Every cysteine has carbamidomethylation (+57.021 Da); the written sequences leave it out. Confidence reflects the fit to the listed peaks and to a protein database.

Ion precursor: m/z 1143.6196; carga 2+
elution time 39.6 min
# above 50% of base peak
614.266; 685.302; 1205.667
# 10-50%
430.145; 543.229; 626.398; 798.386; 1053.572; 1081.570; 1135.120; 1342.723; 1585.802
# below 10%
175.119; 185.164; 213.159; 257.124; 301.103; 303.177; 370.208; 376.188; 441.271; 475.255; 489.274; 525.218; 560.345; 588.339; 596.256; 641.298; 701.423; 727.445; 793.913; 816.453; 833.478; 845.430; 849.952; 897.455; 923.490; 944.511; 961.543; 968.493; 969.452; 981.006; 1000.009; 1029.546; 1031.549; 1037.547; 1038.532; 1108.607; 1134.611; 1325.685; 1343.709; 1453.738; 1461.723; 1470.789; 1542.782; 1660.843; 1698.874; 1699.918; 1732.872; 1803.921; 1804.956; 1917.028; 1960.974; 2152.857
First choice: VLLDFLDQHPFSFTPLIQR (confidence 0.99)
Mods: none
Formula: C109H164N26O28
Theoretical neutral mass: 2285.2208 Da
Mass error: +1.7 ppm
Explained intensity: 58%
Protein match: Importin-11 (IPO11, Q9UI26)
Position in protein: 276-294
Measured neutral mass: 2285.225 Da
Residues the ladder does not order: V1-L2, S12-F13, P15-I17
What each peak is: y1 175.119; a2 185.164; b2 213.159; y2 303.177; internal LDF 376.188; b4 441.271; internal LLDF 489.274; a5 560.345; b5 588.339; y5 626.398; b6 701.423; y6 727.445; b7 816.453; y14(2+) 849.952; y15(2+) 923.490; b8 944.511; y8 961.543; y16(2+) 981.006; y17(2+) 1037.547; a9 1053.572; b9 1081.570; y9 1108.607; parent-H2O(2+) 1134.611; parent-NH3(2+) 1135.120; y10 1205.667; b11 1325.685; y11 1342.723; y12-NH3 1453.738; y12 1470.789; b13-NH3 1542.782; y13 1585.802; b14 1660.843; y14 1698.874; y16 1960.974

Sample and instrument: In terms of species, the sample is from Homo sapiens. Sample conditions: run type: fraction series; strain: MHCC97H; material: cells; health: hepatocellular carcinoma; method: Q Exactive, data-dependent LC-MS/MS; fraction: fraction 21. The data were collected using HCD fragmentation.